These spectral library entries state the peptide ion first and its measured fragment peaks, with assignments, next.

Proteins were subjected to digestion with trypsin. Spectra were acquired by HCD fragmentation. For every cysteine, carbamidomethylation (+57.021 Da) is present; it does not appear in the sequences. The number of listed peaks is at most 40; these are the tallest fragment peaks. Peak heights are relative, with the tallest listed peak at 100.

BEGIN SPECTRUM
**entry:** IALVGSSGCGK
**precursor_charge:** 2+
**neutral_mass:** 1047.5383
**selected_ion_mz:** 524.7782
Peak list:
74.061,6
84.045,5
84.081,7 immonium K-NH3
86.097,100 immonium L/I
120.081,5
129.102,7 y1-H2O
136.076,13
143.118,13
147.113,7 y1
157.097,5 int(VG)
157.134,16 a2
171.113,5
173.129,14
175.119,11
183.113,10
185.129,36 b2
185.165,15 int(LV-CO)
189.087,6
201.124,8
213.160,6 int(LV)
235.144,14
238.118,8
262.151,40
263.140,9
270.145,6
298.212,14 b3
377.177,7
380.204,9
585.299,10
591.310,10
595.250,6 y6
652.272,32 y7
662.346,7
686.345,6
751.341,16 y8
759.399,8
785.417,7
864.427,6 y9
876.407,5
935.465,5 y10
END SPECTRUM
Confidence in the match: high, 98%

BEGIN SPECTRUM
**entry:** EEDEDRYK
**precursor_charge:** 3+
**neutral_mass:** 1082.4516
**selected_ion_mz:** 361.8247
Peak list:
84.045,100 immonium E-H2O
84.082,32 immonium K-NH3
86.097,8
88.040,10 immonium D
102.056,24 a1
110.072,20
129.066,7
129.103,18 y1-H2O
130.087,13 y1-NH3
136.076,13 immonium Y
147.113,12 y1
157.134,3
167.082,11
181.061,7
187.145,4
195.076,15
199.072,5
213.087,10
217.082,8
227.067,5
233.643,6 y3^2
235.119,3
241.082,8 b2-H2O
245.077,4
267.109,3
291.156,8 y4^2
310.177,3 y2
346.672,21 y5-H2O^2
355.677,9 y5^2
373.186,3
383.167,3
413.191,15 y6^2
453.209,3
459.701,3
466.278,5 y3
468.707,12 y7-H2O^2
516.206,3 int(DEDR)
581.305,10 y4
627.242,3
710.347,3 y5
END SPECTRUM
Confidence in the match: high, 99%

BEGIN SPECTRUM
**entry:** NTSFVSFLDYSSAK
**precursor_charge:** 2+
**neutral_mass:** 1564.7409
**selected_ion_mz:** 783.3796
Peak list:
110.072,17
120.081,65 immonium F
129.066,16
129.103,16 y1-H2O
136.076,22 immonium Y
143.082,18
147.113,20 y1
171.077,28
175.120,15
183.113,16
188.103,36 a2
198.088,17 b2-H2O
199.072,18 b2-NH3
200.140,21 y2-H2O
201.123,22 y2-NH3
207.113,23 int(SF-CO)
216.098,100 b2
235.108,29 int(SF)
267.111,41
285.120,56 b3-H2O
305.182,20 y3
339.167,25
357.178,16
392.217,28 y4
409.154,25
432.188,30 b4-H2O
542.294,34
555.278,35 y5
599.316,35
670.304,26 y6
712.399,17
857.545,19
930.458,30 y8
958.543,18
1017.489,90 y9
1095.546,16
1116.556,42 y10
1263.624,18 y11
1264.632,19 y11 13C
1350.667,27 y12
END SPECTRUM
Confidence in the match: high, 99%